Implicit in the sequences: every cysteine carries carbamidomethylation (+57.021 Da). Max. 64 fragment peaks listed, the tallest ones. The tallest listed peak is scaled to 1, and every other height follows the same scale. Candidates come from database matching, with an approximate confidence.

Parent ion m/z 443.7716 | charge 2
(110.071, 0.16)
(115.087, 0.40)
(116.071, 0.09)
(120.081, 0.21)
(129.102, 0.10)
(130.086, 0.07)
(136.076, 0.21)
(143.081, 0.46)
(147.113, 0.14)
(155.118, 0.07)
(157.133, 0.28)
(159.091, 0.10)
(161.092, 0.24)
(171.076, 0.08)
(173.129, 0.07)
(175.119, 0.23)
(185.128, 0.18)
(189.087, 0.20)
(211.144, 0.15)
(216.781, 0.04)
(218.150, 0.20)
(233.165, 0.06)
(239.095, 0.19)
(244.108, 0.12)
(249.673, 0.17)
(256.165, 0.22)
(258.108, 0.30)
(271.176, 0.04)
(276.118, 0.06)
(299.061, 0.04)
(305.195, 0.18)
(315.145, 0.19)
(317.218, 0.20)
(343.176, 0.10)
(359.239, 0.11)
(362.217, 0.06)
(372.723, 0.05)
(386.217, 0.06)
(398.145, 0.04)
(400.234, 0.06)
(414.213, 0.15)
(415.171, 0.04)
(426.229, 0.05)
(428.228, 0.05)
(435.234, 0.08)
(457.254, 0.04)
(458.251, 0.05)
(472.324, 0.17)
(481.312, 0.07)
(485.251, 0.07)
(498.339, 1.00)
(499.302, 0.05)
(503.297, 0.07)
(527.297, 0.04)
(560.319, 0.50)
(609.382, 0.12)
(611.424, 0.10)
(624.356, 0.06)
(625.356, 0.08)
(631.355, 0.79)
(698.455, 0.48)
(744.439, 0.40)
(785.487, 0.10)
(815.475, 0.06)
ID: TSSIPLIR (prob. 0.99)
Modified residues: none; Formula: C39H71N11O12; Calculated monoisotopic mass: 885.5284 Da; Share of listed intensity explained: 29%; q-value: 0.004; Protein match: Ribosome biogenesis protein YTM1 (YTM1, A0A0F7SKC8); Position in protein: 407-414; Measured neutral mass: 885.529 Da
Explained peaks: 175.119 y1+ | 498.339 y4+ | 249.673 y4++ | 611.424 y5+ | 698.455 y6+ | 785.487 y7+ | 189.087 b2+ | 276.118 b3+ | 271.176 y2-NH3+ | 481.312 y4-NH3+ | 171.076 b2-H2O+ | 258.108 b3-H2O+ | 161.092 a2+

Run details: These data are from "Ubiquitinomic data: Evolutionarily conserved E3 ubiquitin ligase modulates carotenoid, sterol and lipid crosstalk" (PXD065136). Biological source: Phaffia rhodozyma. Conditions of this sample: strain: CBS 6938; material: cells; time: 12 h culture; extract: K-ε-GG ubiquitin remnant peptide enrichment. Digestion was done with trypsin. Mass spectrometer Q Exactive HF-X, fragmentation HCD.